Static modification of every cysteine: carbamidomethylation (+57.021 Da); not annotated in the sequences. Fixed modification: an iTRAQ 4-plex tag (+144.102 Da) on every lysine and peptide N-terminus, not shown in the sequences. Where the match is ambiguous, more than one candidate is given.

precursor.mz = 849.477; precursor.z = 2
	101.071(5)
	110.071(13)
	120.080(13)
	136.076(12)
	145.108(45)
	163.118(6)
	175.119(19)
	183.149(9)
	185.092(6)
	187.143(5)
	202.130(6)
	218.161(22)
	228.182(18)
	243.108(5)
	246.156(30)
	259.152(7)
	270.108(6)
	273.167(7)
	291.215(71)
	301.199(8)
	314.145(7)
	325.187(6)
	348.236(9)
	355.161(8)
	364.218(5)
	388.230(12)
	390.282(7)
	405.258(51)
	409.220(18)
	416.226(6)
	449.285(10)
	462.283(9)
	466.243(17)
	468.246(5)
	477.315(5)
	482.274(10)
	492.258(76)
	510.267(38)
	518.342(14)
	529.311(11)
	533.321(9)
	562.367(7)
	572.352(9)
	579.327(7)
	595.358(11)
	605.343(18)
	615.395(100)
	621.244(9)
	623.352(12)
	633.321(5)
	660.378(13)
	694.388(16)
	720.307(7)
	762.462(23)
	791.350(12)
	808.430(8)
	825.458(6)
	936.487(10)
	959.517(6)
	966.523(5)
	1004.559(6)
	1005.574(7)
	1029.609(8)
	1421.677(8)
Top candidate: TYTIANQFPLNK (confident)
Modified residues: only the fixed ones | Chemical formula: C73[13C]6H124N18[15N]2O21 | Matched intensity: 67% | Backbone bonds with an ion: 11 of 11 | From protein: Phenylalanine--tRNA ligase beta subunit (Farsb, Q9WUA2) | Location: 384-395 | Protein's organism: Mus musculus | Stretches of unproven order: none
Ion assignments:
291.215,y1
405.258,y2
518.342,y3
615.395,y4
762.462,y5
1004.559,y7
246.156,b1
409.220,b2
510.267,b3
623.352,b4
694.388,b5
808.430,b6
936.487,b7
388.230,y2-NH3
492.258,b3-H2O
605.343,b4-H2O
218.161,a1
482.274,a3
595.358,a4
243.108,internal NQ
314.145,internal ANQ
325.187,internal PLN
101.071,immonium Q
120.080,immonium F
136.076,immonium Y
145.108,cleaved tag

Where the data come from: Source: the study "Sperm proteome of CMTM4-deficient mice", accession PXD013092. Origin (species): Mus musculus. Conditions of this sample: material: sperm; itraq mix: Cmtm4 knockout and wild type. Proteolytic enzyme: trypsin. Mass spectrometer used: Q Exactive.